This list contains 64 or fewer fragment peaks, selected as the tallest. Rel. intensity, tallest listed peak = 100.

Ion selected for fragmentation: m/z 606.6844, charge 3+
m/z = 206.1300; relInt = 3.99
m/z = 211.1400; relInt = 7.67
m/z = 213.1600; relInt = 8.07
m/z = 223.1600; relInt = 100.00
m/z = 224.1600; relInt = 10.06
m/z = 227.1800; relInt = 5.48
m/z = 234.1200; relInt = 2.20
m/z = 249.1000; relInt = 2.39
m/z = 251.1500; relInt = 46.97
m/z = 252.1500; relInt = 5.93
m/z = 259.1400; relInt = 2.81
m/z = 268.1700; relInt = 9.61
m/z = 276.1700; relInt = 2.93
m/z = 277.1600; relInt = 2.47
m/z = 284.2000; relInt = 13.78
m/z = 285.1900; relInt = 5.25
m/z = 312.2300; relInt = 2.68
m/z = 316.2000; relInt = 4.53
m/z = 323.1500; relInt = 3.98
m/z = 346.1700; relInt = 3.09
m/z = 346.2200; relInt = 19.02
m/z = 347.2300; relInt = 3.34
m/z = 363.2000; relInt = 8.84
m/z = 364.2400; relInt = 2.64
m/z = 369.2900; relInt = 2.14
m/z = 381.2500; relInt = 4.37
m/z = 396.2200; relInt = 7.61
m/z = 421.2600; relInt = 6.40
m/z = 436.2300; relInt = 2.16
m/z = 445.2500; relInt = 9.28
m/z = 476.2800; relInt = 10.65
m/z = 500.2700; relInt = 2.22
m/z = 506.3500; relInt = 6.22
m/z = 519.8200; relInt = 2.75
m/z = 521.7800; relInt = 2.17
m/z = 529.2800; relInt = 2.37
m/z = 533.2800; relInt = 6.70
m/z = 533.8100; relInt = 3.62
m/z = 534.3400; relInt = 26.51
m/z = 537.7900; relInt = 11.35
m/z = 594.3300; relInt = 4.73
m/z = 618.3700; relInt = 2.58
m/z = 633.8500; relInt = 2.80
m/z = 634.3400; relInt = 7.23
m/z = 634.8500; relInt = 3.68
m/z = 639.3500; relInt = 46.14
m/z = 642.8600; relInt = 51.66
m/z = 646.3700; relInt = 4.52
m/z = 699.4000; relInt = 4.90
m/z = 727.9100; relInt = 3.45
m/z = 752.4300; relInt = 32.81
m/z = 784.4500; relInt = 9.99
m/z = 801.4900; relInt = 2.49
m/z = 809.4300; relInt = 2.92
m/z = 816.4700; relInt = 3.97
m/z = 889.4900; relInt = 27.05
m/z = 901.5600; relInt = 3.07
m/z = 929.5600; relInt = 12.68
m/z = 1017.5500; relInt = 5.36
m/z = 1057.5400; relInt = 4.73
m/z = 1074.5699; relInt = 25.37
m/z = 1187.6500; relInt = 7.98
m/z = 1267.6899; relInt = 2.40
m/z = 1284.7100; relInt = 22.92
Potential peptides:
1. HILGLPIGQHIYLSTR (99%)
Precursor mass error: +0.1 ppm
Share of listed intensity explained: 67%
Protein: NADH-cytochrome b5 reductase 3 (Cyb5r3, P20070)
Precursor neutral mass: 1817.031 Da
Peptide ends: one end was not made by the enzyme
Order taken from the database: H1-I2, T15-R16
Peak identities:
m/z = 206.1300; relInt = 3.99; id = unassigned
m/z = 211.1400; relInt = 7.67; id = unassigned
m/z = 213.1600; relInt = 8.07; id = unassigned
m/z = 223.1600; relInt = 100.00; id = unassigned
m/z = 224.1600; relInt = 10.06; id = unassigned
m/z = 227.1800; relInt = 5.48; id = unassigned
m/z = 234.1200; relInt = 2.20; id = unassigned
m/z = 249.1000; relInt = 2.39; id = unassigned
m/z = 251.1500; relInt = 46.97; id = b2
m/z = 252.1500; relInt = 5.93; id = unassigned
m/z = 259.1400; relInt = 2.81; id = y2-NH3
m/z = 268.1700; relInt = 9.61; id = unassigned
m/z = 276.1700; relInt = 2.93; id = y2
m/z = 277.1600; relInt = 2.47; id = unassigned
m/z = 284.2000; relInt = 13.78; id = unassigned
m/z = 285.1900; relInt = 5.25; id = unassigned
m/z = 312.2300; relInt = 2.68; id = unassigned
m/z = 316.2000; relInt = 4.53; id = b6++
m/z = 323.1500; relInt = 3.98; id = unassigned
m/z = 346.1700; relInt = 3.09; id = y3-NH3
m/z = 346.2200; relInt = 19.02; id = b3-H2O
m/z = 347.2300; relInt = 3.34; id = unassigned
m/z = 363.2000; relInt = 8.84; id = y3
m/z = 364.2400; relInt = 2.64; id = b3
m/z = 369.2900; relInt = 2.14; id = unassigned
m/z = 381.2500; relInt = 4.37; id = LGLP internal
m/z = 396.2200; relInt = 7.61; id = unassigned
m/z = 421.2600; relInt = 6.40; id = b4
m/z = 436.2300; relInt = 2.16; id = IGQH internal
m/z = 445.2500; relInt = 9.28; id = y7++
m/z = 476.2800; relInt = 10.65; id = y4
m/z = 500.2700; relInt = 2.22; id = y8-H2O++
m/z = 506.3500; relInt = 6.22; id = unassigned
m/z = 519.8200; relInt = 2.75; id = unassigned
m/z = 521.7800; relInt = 2.17; id = unassigned
m/z = 529.2800; relInt = 2.37; id = y9-NH3++
m/z = 533.2800; relInt = 6.70; id = PIGQH internal
m/z = 533.8100; relInt = 3.62; id = b10++
m/z = 534.3400; relInt = 26.51; id = b5
m/z = 537.7900; relInt = 11.35; id = y9++
m/z = 594.3300; relInt = 4.73; id = y10++
m/z = 618.3700; relInt = 2.58; id = unassigned
m/z = 633.8500; relInt = 2.80; id = y11-H2O++
m/z = 634.3400; relInt = 7.23; id = y11-NH3++
m/z = 634.8500; relInt = 3.68; id = unassigned
m/z = 639.3500; relInt = 46.14; id = y5
m/z = 642.8600; relInt = 51.66; id = y11++
m/z = 646.3700; relInt = 4.52; id = PIGQHI internal
m/z = 699.4000; relInt = 4.90; id = y12++
m/z = 727.9100; relInt = 3.45; id = y13++
m/z = 752.4300; relInt = 32.81; id = y6
m/z = 784.4500; relInt = 9.99; id = y14++
m/z = 801.4900; relInt = 2.49; id = b8
m/z = 809.4300; relInt = 2.92; id = unassigned
m/z = 816.4700; relInt = 3.97; id = unassigned
m/z = 889.4900; relInt = 27.05; id = y7
m/z = 901.5600; relInt = 3.07; id = a9
m/z = 929.5600; relInt = 12.68; id = b9
m/z = 1017.5500; relInt = 5.36; id = y8
m/z = 1057.5400; relInt = 4.73; id = y9-NH3
m/z = 1074.5699; relInt = 25.37; id = y9
m/z = 1187.6500; relInt = 7.98; id = y10
m/z = 1267.6899; relInt = 2.40; id = y11-NH3
m/z = 1284.7100; relInt = 22.92; id = y11

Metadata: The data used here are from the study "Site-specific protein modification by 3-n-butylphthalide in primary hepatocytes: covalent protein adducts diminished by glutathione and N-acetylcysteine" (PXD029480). Organism of origin: Rattus norvegicus. Cleavage enzyme: trypsin. Acquired on Q Exactive HF-X.